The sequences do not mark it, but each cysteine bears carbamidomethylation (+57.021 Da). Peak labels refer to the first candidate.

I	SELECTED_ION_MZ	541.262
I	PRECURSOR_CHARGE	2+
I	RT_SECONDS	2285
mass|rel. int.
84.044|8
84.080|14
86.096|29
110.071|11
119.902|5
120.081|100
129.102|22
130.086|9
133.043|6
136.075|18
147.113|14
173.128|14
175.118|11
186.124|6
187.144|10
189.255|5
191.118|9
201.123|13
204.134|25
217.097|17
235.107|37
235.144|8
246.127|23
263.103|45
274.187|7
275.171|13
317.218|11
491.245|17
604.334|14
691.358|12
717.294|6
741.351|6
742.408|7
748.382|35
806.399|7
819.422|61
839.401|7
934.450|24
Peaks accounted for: 84.044: imm. E-H2O, 84.080: imm. K-NH3, 86.096: imm. L/I, 120.081: imm. F, 129.102: y1-H2O, 130.086: y1-NH3, 147.113: y1, 173.128: internal SL-CO, 186.124: y2-H2O, 201.123: internal SL, 204.134: y2, 235.107: a2, 246.127: y5++, 263.103: b2, 275.171: y3, 491.245: y5, 604.334: y6, 691.358: y7, 748.382: y8, 819.422: y9, 934.450: y10
Top hit: FDAGSLSEAGK
Est. probability: 0.99
Calculated mass: 1080.5088 Da
Cleavages seen: 9 of 10
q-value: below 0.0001
Taxon: Toxoplasma gondii
Residues the ladder does not order: S7-E8

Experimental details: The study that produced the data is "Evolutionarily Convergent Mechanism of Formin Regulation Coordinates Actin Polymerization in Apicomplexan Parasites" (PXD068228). Source species: Toxoplasma gondii ME49. Recorded for this sample: strain: ME49; extract: in-gel tryptic digest. For digestion, trypsin was used. The data come from Orbitrap Eclipse.